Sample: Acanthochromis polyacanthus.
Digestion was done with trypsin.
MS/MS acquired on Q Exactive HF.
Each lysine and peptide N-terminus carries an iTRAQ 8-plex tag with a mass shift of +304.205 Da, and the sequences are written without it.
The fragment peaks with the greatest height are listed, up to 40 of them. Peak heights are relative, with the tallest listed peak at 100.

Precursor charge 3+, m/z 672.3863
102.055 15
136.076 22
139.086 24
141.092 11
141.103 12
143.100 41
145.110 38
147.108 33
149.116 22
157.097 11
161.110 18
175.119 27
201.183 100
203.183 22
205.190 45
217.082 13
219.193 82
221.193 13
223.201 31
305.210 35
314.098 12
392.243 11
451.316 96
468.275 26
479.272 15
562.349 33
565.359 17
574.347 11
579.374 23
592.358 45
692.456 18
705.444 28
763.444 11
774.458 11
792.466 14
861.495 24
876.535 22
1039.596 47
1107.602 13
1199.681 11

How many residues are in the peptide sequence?
The peptide has 13 residues.

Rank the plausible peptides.
SSILSSLDSELQK
Confidence: 0.99

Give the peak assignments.
102.055 is immonium E, 305.210 is cleaved tag, 392.243 is b1, 451.316 is y1, 479.272 is b2, 562.349 is y2-17, 574.347 is b3-18, 579.374 is y2, 592.358 is b3, 692.456 is y3, 705.444 is b4, 774.458 is b5-18, 792.466 is b5, 861.495 is b6-18, 1107.602 is b8

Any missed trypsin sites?
No missed cleavages.

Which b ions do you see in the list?
b1, b2, b3, b4, b5 and b8.

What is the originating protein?
Kinesin-like protein (A0A3Q1GCI7), residues 525 to 537; number of other genes with the same peptide: 1.